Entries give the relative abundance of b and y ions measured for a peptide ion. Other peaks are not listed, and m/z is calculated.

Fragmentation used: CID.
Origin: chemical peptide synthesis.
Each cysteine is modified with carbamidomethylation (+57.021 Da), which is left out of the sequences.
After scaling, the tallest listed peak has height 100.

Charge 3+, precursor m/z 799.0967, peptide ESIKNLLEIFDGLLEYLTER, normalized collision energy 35
229.634	1	b4²⁺
304.162	34	y2
343.198	4	b6²⁺
405.209	93	y3
458.261	2	b4
462.245	4	y7²⁺
464.261	7	b8²⁺
518.293	43	y4
520.803	12	b9²⁺
547.298	5	y9²⁺
572.304	4	b5
594.337	4	b10²⁺
651.851	14	b11²⁺
678.346	2	y11²⁺
680.361	10	b12²⁺
681.357	82	y5
685.388	9	b6
736.903	62	b13²⁺
793.445	1	b14²⁺
810.399	68	y6
857.967	66	b15²⁺
912.493	8	y15²⁺
923.483	52	y7
927.515	9	b8
969.515	4	y16²⁺
996.040	100	b17²⁺
1040.599	14	b9
1093.589	16	y9
1111.086	15	b19²⁺
1208.616	9	y10
1302.694	3	b11
1355.684	6	y11
1359.715	3	b12
1468.768	2	y12
1472.800	6	b13

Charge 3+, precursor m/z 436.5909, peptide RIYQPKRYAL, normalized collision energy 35
132.102	6	y1
203.139	4	y2
217.132	1	b3²⁺
270.192	19	b2
281.161	4	b4²⁺
325.703	1	y5²⁺
329.687	1	b5²⁺
366.202	3	y3
374.229	100	y6²⁺
433.256	1	b3
471.785	14	b7²⁺
519.790	13	y8²⁺
522.303	37	y4
553.317	6	b8²⁺
561.314	83	b4
576.332	11	y9²⁺
588.835	37	b9²⁺
650.398	18	y5
658.367	2	b5
747.451	83	y6
786.462	1	b6
875.510	1	y7
1038.573	2	y8

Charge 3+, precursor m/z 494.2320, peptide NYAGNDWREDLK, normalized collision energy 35
147.113	1	y1
188.116	1	y3²⁺
260.197	6	y2
278.114	10	b2
349.151	3	b3
375.224	1	y3
406.172	1	b4
423.727	13	y6²⁺
481.241	1	y7²⁺
504.266	1	y4
520.215	1	b5
566.773	23	y9²⁺
602.291	100	y10²⁺
611.250	8	b10²⁺
635.242	3	b6
660.367	1	y5
667.792	1	b11²⁺
683.823	4	y11²⁺
846.447	1	y6
961.474	1	y7

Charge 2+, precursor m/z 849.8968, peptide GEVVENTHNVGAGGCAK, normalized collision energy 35
286.140	11	b3
360.179	1	y8²⁺
378.181	5	y3
385.208	5	b4
417.200	1	y9²⁺
435.202	7	y4
485.730	5	y10²⁺
492.223	29	y5
514.251	5	b5
536.254	1	y11²⁺
540.259	1	b10²⁺
563.261	15	y6
568.770	1	b11²⁺
593.275	11	y12²⁺
604.289	1	b12²⁺
620.282	100	y7
628.294	4	b6
657.796	21	y13²⁺
707.331	47	y14²⁺
719.350	42	y8
729.341	7	b7
741.326	1	b15²⁺
756.865	40	y15²⁺
776.844	2	b16²⁺
821.386	5	y16²⁺
833.393	69	y9
866.400	16	b8
970.452	57	y10
980.443	31	b9
1071.500	39	y11
1079.512	66	b10
1136.533	11	b11
1185.543	48	y12
1207.570	25	b12
1264.592	8	b13
1314.586	32	y13
1321.613	5	b14
1413.654	6	y14
1481.644	5	b15
1512.722	1	y15
1552.681	8	b16

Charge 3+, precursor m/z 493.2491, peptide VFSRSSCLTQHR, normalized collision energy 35
156.593	1	y2²⁺
175.119	6	y1
247.144	8	b2
271.146	3	y4²⁺
289.158	4	b5²⁺
312.178	6	y2
327.688	4	y5²⁺
332.674	3	b6²⁺
412.690	6	b7²⁺
440.236	18	y3
451.219	8	y7²⁺
469.232	16	b8²⁺
519.755	3	b9²⁺
541.284	30	y4
572.786	5	y9²⁺
577.309	3	b5
616.302	100	y10²⁺
652.314	11	b11²⁺
654.368	28	y5
664.341	4	b6
689.836	65	y11²⁺
814.399	2	y6
824.372	7	b7
901.431	1	y7
937.456	2	b8
988.463	1	y8
1144.564	1	y9
1166.562	1	b10

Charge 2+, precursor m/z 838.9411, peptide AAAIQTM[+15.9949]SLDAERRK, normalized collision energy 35
303.214	4	y2
327.203	4	b4
444.257	1	y7²⁺
455.261	4	b5
459.315	32	y3
487.773	1	y8²⁺
556.309	3	b6
561.290	1	y9²⁺
588.358	1	y4
659.395	100	y5
675.843	4	y11²⁺
687.838	1	b13²⁺
703.344	5	b7
732.385	3	y12²⁺
765.888	60	b14²⁺
767.904	8	y13²⁺
790.376	9	b8
803.422	6	y14²⁺
887.506	3	y7
903.460	5	b9
974.538	3	y8
1018.487	38	b10
1089.525	2	b11
1121.573	1	y9
1218.567	7	b12
1222.621	1	y10
1374.668	3	b13
1463.763	1	y12
1530.769	1	b14
1534.801	1	y13

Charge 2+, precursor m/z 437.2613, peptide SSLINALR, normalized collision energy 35
175.071	22	b2
175.119	22	y1
237.145	1	y4²⁺
288.155	40	b3
288.203	40	y2
293.687	1	y5²⁺
350.229	54	y6²⁺
359.240	13	y3
393.745	7	y7²⁺
401.239	38	b4
473.283	100	y4
515.282	4	b5
586.320	93	b6
586.367	93	y5
699.404	51	b7
699.451	51	y6
786.483	1	y7

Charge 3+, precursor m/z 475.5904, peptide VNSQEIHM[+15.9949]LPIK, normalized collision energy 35
147.113	1	y1
179.128	1	y3²⁺
214.119	8	b2
260.197	1	y2
301.151	1	b3
309.188	1	y5²⁺
357.250	1	y3
377.718	3	y6²⁺
404.701	1	b7²⁺
429.209	1	b4
434.260	11	y7²⁺
470.334	2	y4
478.219	1	b8²⁺
498.781	6	y8²⁺
534.761	1	b9²⁺
558.252	1	b5
562.810	5	y9²⁺
583.287	1	b10²⁺
606.326	100	y10²⁺
617.369	2	y5
639.829	1	b11²⁺
663.348	45	y11²⁺
671.336	1	b6
754.428	1	y6
867.512	1	y7
996.555	1	y8
1068.514	1	b9
1124.613	1	y9

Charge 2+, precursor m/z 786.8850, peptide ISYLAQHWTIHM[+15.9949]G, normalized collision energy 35
223.075	2	y2
360.134	32	y3
364.187	9	b3
380.676	1	y6²⁺
407.216	1	b7²⁺
449.205	8	y7²⁺
473.218	11	y4
477.271	5	b4
500.256	1	b8²⁺
513.235	3	y8²⁺
548.308	8	b5
574.265	23	y5
605.295	10	y10²⁺
607.322	6	b10²⁺
675.851	100	b11²⁺
686.827	26	y11²⁺
730.343	14	y12²⁺
749.369	65	b12²⁺
760.345	32	y6
813.425	20	b7
897.404	37	y7
999.505	31	b8
1025.462	14	y8
1096.499	31	y9
1100.552	21	b9
1209.583	6	y10
1213.636	54	b10
1350.695	15	b11
1372.647	2	y11

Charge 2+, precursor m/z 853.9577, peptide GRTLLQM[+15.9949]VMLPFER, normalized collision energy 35
304.162	3	y2
315.178	8	b3
428.262	9	b4
446.241	5	y7²⁺
451.230	2	y3
458.258	4	b8²⁺
541.346	14	b5
548.283	55	y4
580.320	3	b10²⁺
628.846	6	b11²⁺
640.331	6	y10²⁺
661.367	31	y5
669.404	25	b6
696.873	10	y11²⁺
702.381	8	b12²⁺
747.396	12	y12²⁺
766.902	9	b13²⁺
792.407	20	y6
816.440	10	b7
825.447	100	y13²⁺
891.476	5	y7
915.508	4	b8
1038.511	23	y8
1046.549	20	b9
1159.633	45	b10
1166.570	25	y9
1256.685	2	b11
1279.654	13	y10
1392.738	7	y11
1403.754	4	b12
1493.786	12	y12
1532.796	45	b13

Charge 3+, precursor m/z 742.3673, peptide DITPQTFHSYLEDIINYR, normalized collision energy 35
226.616	1	y3²⁺
229.118	3	b2
330.166	7	b3
338.182	2	y2
339.700	1	y5²⁺
397.214	1	y6²⁺
427.219	1	b4
452.225	11	y3
461.735	1	y7²⁺
470.730	1	b8²⁺
514.246	1	b9²⁺
555.277	1	b5
565.309	29	y4
595.777	3	b10²⁺
599.809	1	y9²⁺
643.325	4	y10²⁺
652.320	5	b11²⁺
656.325	1	b6
678.393	5	y5
711.854	1	y11²⁺
716.841	5	b12²⁺
774.354	18	b13²⁺
785.388	2	y12²⁺
793.420	9	y6
803.393	1	b7
830.896	32	b14²⁺
835.912	3	y13²⁺
887.438	10	b15²⁺
899.942	2	y14²⁺
922.463	8	y7
940.452	2	b8
944.460	4	b16²⁺
948.468	100	y15²⁺
998.992	71	y16²⁺
1025.991	1	b17²⁺
1027.484	1	b9
1035.547	2	y8
1055.534	1	y17²⁺
1190.548	2	b10
1198.610	1	y9
1285.642	1	y10
1303.632	1	b11
1422.701	1	y11
1432.674	1	b12
1547.701	1	b13
1569.770	1	y12
1660.785	1	b14
1670.817	1	y13

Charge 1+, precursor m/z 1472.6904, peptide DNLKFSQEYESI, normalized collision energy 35
471.256	8	b4
511.240	1	y4
618.325	34	b5
640.282	2	y5
705.357	13	b6
768.341	4	y6
833.415	18	b7
855.373	4	y7
962.458	33	b8
1002.441	12	y8
1125.521	44	b9
1130.536	43	y9
1243.620	25	y10
1254.564	100	b10
1341.596	76	b11
1357.663	83	y11

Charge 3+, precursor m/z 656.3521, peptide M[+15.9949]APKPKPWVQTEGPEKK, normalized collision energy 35
219.080	6	b2
251.155	1	y4²⁺
271.144	1	b5²⁺
275.208	13	y2
316.133	1	b3
335.191	1	b6²⁺
344.187	1	y6²⁺
394.711	1	y7²⁺
404.250	1	y3
444.228	3	b4
458.740	3	y8²⁺
476.757	5	b8²⁺
501.303	4	y4
508.275	6	y9²⁺
526.292	6	b9²⁺
541.280	5	b5
558.325	26	y5
590.321	17	b10²⁺
601.314	2	y10²⁺
640.845	12	b11²⁺
649.841	33	y11²⁺
669.375	9	b6
687.367	9	y6
705.366	12	b12²⁺
733.877	4	b13²⁺
762.414	52	y13²⁺
766.428	2	b7
782.403	2	b14²⁺
788.415	24	y7
826.462	8	y14²⁺
846.924	67	b15²⁺
874.988	100	y15²⁺
910.972	57	b16²⁺
916.473	18	y8
952.507	4	b8
1015.542	9	y9
1051.576	4	b9
1179.634	2	b10
1201.621	1	y10
1280.682	1	b11
1298.674	6	y11
1409.725	1	b12
1426.769	1	y12
1466.746	1	b13
1523.822	1	y13